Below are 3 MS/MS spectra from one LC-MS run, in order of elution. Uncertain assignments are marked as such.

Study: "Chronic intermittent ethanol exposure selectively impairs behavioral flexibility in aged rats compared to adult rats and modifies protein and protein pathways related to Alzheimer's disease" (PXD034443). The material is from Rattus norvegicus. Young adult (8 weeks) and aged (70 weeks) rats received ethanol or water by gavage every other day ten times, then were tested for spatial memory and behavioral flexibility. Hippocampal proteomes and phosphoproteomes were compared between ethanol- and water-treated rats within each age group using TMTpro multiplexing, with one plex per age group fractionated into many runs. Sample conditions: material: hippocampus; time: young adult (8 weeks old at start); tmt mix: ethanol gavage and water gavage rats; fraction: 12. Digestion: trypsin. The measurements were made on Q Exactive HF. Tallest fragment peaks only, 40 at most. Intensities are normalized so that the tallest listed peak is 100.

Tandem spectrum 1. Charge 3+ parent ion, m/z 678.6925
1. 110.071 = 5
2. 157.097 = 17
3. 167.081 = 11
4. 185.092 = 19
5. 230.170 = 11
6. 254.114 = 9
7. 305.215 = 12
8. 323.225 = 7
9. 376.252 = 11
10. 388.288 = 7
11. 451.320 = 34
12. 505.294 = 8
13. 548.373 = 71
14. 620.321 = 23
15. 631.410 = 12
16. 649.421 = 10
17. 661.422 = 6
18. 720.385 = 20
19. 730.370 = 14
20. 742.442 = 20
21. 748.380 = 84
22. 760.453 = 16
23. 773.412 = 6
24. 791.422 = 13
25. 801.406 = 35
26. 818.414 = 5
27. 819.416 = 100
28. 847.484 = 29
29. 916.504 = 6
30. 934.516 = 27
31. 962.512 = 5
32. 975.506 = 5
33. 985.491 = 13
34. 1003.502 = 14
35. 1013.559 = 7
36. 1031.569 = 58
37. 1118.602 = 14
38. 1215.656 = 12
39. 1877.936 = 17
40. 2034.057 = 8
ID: [+304.2071]-AEDGAAPSPSSE[-18.0106]TPK[+304.2071]
Posterior probability: 0.70
Not ruled out: [+304.2071]-AEDGAAPSPSSET[-18.0106]PK[+304.2071] [0.15]
Source protein: Myristoylated alanine-rich C-kinase substrate (Marcks, P30009) | Observed mass: 2033.056 Da
Identified fragments for the leading candidate:
* 157.097 = int. PS-CO
* 167.081 = int. PS-H2O
* 185.092 = int. PS
* 305.215 = tag ion
* 376.252 = b1
* 451.320 = y1
* 505.294 = b2
* 548.373 = y2
* 620.321 = b3
* 631.410 = y3-H2O
* 649.421 = y3
* 720.385 = a5
* 730.370 = b5-H2O
* 742.442 = y4-H2O
* 748.380 = b5
* 760.453 = y4
* 791.422 = a6
* 801.406 = b6-H2O
* 819.416 = b6
* 847.484 = y5
* 916.504 = y6-H2O
* 934.516 = y6
* 975.506 = a8
* 985.491 = b8-H2O
* 1003.502 = b8
* 1013.559 = y7-H2O
* 1031.569 = y7
* 1118.602 = y8
* 1215.656 = y9
* 2034.057 = precursor

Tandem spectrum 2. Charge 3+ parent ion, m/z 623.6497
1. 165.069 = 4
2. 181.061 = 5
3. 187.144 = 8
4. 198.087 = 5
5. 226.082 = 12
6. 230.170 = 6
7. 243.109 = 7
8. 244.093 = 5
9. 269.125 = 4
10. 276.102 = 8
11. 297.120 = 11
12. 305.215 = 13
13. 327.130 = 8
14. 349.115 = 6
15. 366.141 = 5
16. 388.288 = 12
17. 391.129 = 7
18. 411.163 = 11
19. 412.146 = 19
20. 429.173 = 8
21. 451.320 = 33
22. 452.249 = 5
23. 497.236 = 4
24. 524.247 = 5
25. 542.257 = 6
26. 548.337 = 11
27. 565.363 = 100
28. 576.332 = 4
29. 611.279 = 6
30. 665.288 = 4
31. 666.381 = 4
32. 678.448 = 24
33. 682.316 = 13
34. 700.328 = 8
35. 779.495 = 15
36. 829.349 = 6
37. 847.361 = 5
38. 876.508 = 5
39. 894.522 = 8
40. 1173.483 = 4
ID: QNADISAM[+15.9949]QDTINK[+304.2071]
Posterior probability: 0.99
Error: +0.1 ppm | Cleavages seen: 10 of 13 | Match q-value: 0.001 | Source protein: Neurofilament light polypeptide (Nefl, P19527) | Observed mass: 1867.927 Da
Identified fragments:
* 226.082 = b2-NH3
* 243.109 = b2
* 244.093 = int. QD
* 276.102 = int. M[+15.9949]Q
* 297.120 = b3-NH3
* 305.215 = tag ion
* 391.129 = int. M[+15.9949]QD
* 411.163 = b4-H2O
* 412.146 = b4-NH3
* 429.173 = b4
* 451.320 = y1
* 524.247 = b5-H2O
* 542.257 = b5
* 548.337 = y2-NH3
* 565.363 = y2
* 611.279 = b6-H2O
* 678.448 = y3
* 682.316 = b7-H2O
* 700.328 = b7
* 779.495 = y4
* 829.349 = b8-H2O
* 847.361 = b8
* 876.508 = y5-H2O
* 894.522 = y5
* 1173.483 = b11-H2O

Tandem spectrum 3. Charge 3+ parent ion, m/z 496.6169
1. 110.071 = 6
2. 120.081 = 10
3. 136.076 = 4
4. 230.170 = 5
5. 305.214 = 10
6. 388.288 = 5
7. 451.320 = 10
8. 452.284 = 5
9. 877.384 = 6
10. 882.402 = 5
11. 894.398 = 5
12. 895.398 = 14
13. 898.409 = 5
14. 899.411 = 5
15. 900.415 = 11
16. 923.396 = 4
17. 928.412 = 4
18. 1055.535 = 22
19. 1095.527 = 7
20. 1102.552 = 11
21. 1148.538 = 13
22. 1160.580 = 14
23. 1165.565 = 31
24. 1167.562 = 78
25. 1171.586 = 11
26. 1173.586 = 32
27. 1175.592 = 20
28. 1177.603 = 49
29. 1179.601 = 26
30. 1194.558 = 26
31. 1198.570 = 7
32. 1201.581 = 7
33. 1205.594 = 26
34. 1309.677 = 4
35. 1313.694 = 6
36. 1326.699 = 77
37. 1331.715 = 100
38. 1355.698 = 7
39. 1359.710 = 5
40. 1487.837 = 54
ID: unidentified
Observed mass: 1486.829 Da